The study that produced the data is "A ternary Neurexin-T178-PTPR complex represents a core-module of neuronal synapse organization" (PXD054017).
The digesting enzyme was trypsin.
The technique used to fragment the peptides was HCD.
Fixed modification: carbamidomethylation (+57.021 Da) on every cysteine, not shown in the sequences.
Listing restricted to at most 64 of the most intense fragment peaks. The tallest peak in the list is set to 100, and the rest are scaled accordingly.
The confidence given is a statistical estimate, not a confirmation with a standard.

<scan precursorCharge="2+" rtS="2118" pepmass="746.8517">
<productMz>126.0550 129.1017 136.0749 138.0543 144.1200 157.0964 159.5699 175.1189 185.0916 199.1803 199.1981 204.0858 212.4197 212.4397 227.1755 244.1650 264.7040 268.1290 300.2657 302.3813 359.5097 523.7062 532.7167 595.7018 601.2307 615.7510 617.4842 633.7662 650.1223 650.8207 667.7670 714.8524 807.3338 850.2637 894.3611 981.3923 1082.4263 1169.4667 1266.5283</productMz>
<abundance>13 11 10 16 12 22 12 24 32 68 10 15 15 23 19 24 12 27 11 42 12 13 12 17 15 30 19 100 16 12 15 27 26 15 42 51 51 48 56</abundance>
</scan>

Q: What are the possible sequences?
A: ILPSTSSSSCDNPK
Reliability: secure, 99%
Alternative assignments: none

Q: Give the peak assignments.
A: 129.1017 -> y(1)-H2O | 157.0964 -> int(PS-CO) | 185.0916 -> int(PS) | 199.1803 -> a(2) | 227.1755 -> b(2) | 244.1650 -> y(2) | 532.7167 -> y(10)-H2O^2+ | 633.7662 -> y(12)^2+ | 807.3338 -> y(7) | 894.3611 -> y(8) | 981.3923 -> y(9) | 1169.4667 -> y(11) | 1266.5283 -> y(12)

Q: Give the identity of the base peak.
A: Ion: y(12)^2+. m/z: 633.7662. Corresponds to the last 12 residues (PSTSSSSCDNPK), charge 2+.

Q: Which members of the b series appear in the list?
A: b2.